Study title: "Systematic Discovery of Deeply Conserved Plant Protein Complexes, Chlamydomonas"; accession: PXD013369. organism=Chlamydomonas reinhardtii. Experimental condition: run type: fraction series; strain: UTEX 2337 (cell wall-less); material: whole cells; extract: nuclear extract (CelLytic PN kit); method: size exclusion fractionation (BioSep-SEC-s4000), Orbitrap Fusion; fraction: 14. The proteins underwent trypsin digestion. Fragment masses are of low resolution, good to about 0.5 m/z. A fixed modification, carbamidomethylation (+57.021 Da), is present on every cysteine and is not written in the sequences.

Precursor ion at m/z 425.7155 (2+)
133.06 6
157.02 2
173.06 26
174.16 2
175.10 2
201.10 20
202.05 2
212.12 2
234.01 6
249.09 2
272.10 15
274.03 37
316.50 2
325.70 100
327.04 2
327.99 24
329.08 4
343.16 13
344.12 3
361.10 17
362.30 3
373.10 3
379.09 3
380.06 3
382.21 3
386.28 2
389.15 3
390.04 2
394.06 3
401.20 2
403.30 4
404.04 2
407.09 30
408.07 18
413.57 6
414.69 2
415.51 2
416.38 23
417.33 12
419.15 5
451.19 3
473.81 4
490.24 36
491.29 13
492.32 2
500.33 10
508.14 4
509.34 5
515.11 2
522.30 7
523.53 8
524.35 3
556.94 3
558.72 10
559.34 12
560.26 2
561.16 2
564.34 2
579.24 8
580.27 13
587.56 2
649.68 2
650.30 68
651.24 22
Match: SLCFAPR - 99%
Monoisotopic mass: 849.4167 Da
Error: -0.3 ppm
Backbone bonds with an ion: 5 of 6
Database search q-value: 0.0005
Source protein: Uncharacterized protein (CHLRE_03g192000v5, A8IWD6)
Position in protein: 132-138
Protein's organism: Chlamydomonas reinhardtii
Neutral mass: 849.416 Da
Interpreted peaks:
mz,ion
173.06,a2
201.10,b2
272.10,y2
325.70,y5++
343.16,y3 or b3-H2O
361.10,b3
362.30,b3 isotope
382.21,y6++
490.24,y4
491.29,y4 isotope
508.14,b4
579.24,b5
650.30,y5
651.24,y5 isotope